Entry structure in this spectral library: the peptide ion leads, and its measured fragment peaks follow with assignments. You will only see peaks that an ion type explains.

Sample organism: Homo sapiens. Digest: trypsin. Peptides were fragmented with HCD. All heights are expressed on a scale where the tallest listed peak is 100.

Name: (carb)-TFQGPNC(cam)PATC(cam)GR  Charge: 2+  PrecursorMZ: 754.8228
'212.103': 6 = internal PN; '232.140': 10 = y2; '274.119': 14 = b2-18; '276.134': 18 = internal FQ; '333.124': 2 = internal ATC(cam); '333.158': 3 = internal FQG; '372.132': 3 = internal PNC(cam); '392.173': 14 = y3;
'411.177': 2 = y7^2; '429.154': 4 = internal GPNC(cam); '477.209': 9 = b4; '493.217': 17 = y4; '516.721': 18 = y9^2; '545.231': 21 = y10^2; '564.263': 3 = y5; '600.258': 17 = y11-18^2;
'600.750': 4 = y11-17^2; '609.262': 6 = y11^2; '661.309': 72 = y6; '682.802': 2 = y12^2; '821.334': 23 = y7; '848.330': 2 = b7; '935.380': 6 = y8; '1032.432': 55 = y9;
'1071.435': 3 = y10-18; '1072.444': 6 = y10-17; '1089.455': 100 = y10; '1200.481': 9 = y11-17; '1217.518': 7 = y11
Confidence in the match: 99%

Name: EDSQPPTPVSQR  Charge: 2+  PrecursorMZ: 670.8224
'101.071': 5 = imm(Q); '102.055': 5 = a1; '112.087': 2 = imm(R-17); '158.092': 4 = y1-17; '171.112': 4 = internal PT-28; '175.118': 19 = y1; '198.087': 7 = internal SQ-18; '199.107': 4 = internal PT;
'216.097': 11 = internal SQ; '217.081': 4 = a2; '227.065': 11 = b2-18; '245.076': 9 = b2; '296.159': 12 = internal PPT; '313.113': 17 = internal DSQ-18; '314.097': 8 = b3-18; '331.123': 9 = internal DSQ;
'332.107': 2 = b3; '390.209': 7 = y3; '392.718': 6 = y7^2; '432.239': 2 = y8-18^2; '441.244': 62 = y8^2; '442.156': 4 = b4-18; '586.328': 27 = y5; '687.375': 5 = y6;
'784.428': 34 = y7; '864.455': 5 = y8-17; '881.480': 100 = y8; '992.513': 3 = y9-17
Confidence in the match: 99%

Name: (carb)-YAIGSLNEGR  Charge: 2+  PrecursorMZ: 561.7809
'84.045': 6 = imm(E-18); '86.097': 100 = imm(L/I); '87.056': 2 = imm(N); '102.055': 6 = imm(E); '112.087': 3 = imm(R-17); '136.076': 46 = imm(Y); '143.118': 9 = internal IG-28; '145.060': 2 = internal GS;
'157.134': 8 = internal AI-28; '158.092': 2 = y1-17; '171.112': 5 = internal IG; '173.129': 3 = internal SL-28; '175.119': 16 = y1; '179.082': 45 = a1; '185.128': 2 = internal AI; '201.123': 3 = internal SL;
'207.076': 80 = b1; '228.134': 10 = internal LN; '232.141': 16 = y2; '240.134': 5 = internal IGS-18; '244.092': 2 = internal NE; '250.119': 2 = a2; '258.146': 5 = internal IGS; '278.114': 56 = b2;
'391.197': 2 = b3; '458.198': 5 = y4-17; '475.228': 11 = y4; '588.306': 7 = y5; '675.342': 12 = y6; '714.355': 9 = y7-18; '732.362': 77 = y7; '845.445': 19 = y8;
'916.484': 13 = y9
Confidence in the match: 99%

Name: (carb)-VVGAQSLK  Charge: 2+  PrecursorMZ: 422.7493
'200.102': 1 = internal AQ; '201.124': 9 = internal SL; '242.149': 8 = b2; '257.125': 3 = internal GAQ; '260.196': 3 = y2; '299.170': 3 = b3; '311.172': 3 = internal QSL-18; '329.181': 1 = internal QSL;
'344.158': 5 = internal GAQS; '347.229': 10 = y3; '458.260': 5 = y4-17; '475.286': 5 = y4; '528.314': 1 = y5-18; '546.325': 9 = y5; '585.339': 2 = y6-18; '586.318': 2 = y6-17;
'603.346': 100 = y6; '684.401': 1 = y7-18; '685.389': 1 = y7-17; '702.414': 69 = y7
Confidence in the match: 99%

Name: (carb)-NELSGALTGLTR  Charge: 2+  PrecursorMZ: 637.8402
'201.124': 7 = internal LS; '215.139': 7 = internal LT; '216.098': 7 = internal SGA; '243.134': 5 = internal EL; '270.072': 12 = b2-17; '276.167': 5 = y2; '287.099': 51 = b2; '329.183': 5 = internal LSGA;
'383.156': 4 = b3-17; '400.182': 16 = b3; '446.272': 17 = y4; '487.213': 5 = b4; '526.226': 7 = b5-18; '547.320': 22 = y5; '615.277': 7 = b6; '660.405': 23 = y6;
'731.443': 12 = y7; '788.462': 50 = y8; '857.486': 5 = y9-18; '875.494': 100 = y9; '988.576': 26 = y10; '1117.629': 7 = y11
Confidence in the match: 99%

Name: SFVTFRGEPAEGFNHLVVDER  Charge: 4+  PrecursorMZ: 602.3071
'110.072': 10 = imm(H); '120.082': 18 = imm(F); '159.078': 4 = internal GE-28; '175.120': 10 = y1; '187.073': 4 = internal GE; '207.114': 100 = a2; '235.109': 34 = b2; '304.164': 71 = y2;
'419.189': 3 = y3; '434.240': 4 = y7^2; '491.263': 3 = y8^2; '494.919': 3 = y13^3; '518.260': 8 = y4; '593.306': 9 = y10^2; '617.330': 23 = y5; '657.833': 4 = y11^2;
'657.998': 5 = y17^3; '658.329': 9 = y17^3 M+1; '691.681': 26 = y18^3; '724.703': 41 = y19^3; '730.415': 15 = y6; '741.875': 8 = y13^2; '778.391': 8 = b7-17; '867.471': 6 = y7;
'924.463': 7 = b8; '981.516': 4 = y8
Confidence in the match: 99%